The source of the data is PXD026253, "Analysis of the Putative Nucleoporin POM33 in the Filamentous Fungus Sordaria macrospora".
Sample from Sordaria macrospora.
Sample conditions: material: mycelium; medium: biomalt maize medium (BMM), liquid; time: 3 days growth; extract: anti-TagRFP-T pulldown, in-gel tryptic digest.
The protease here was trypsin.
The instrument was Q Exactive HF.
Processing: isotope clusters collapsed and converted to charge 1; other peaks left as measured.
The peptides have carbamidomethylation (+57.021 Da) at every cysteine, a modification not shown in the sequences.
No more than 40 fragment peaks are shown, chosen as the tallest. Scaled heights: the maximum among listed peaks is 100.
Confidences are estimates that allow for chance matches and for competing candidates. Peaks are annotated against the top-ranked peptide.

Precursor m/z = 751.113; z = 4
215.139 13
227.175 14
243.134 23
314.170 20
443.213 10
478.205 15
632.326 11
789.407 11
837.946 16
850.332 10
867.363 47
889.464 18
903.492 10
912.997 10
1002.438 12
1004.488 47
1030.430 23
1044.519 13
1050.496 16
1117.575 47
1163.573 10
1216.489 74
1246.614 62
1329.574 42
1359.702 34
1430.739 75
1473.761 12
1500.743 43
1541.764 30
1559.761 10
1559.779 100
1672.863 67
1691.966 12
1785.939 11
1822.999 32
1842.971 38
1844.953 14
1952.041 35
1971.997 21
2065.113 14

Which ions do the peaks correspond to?
215.14: int(IE-28); 227.18: int(LI); 243.13: int(IE); 314.17: int(IEA); 443.21: int(EALE); 478.21: b4; 632.33: y6; 850.33: b7-17; 867.36: b7; 889.46: y8; 1002.44: a8; 1004.49: y9; 1030.43: b8; 1117.58: y10; 1216.49: b10; 1246.61: y11; 1329.57: b11; 1359.70: y12; 1430.74: y13; 1541.76: y14-18; 1559.78: y14; 1672.86: y15; 1785.94: y16; 1842.97: y17; 1972.00: y18

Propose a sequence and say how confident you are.
  NPEHPEYYEGLIEALEIDEKDEAGLK | 0.99

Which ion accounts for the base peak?
m/z 1559.779 is labelled y14, which refers to the last 14 residues (EALEIDEKDEAGLK), charge 1+.

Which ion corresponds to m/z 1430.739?
You are looking at y13 at m/z 1430.739, which corresponds to the last 13 residues (ALEIDEKDEAGLK), charge 1+.

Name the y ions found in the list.
y6, y8, y9, y10, y11, y12, y13, y14, y15, y16, y17 and y18.

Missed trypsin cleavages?
1, on the C-terminal side of K20.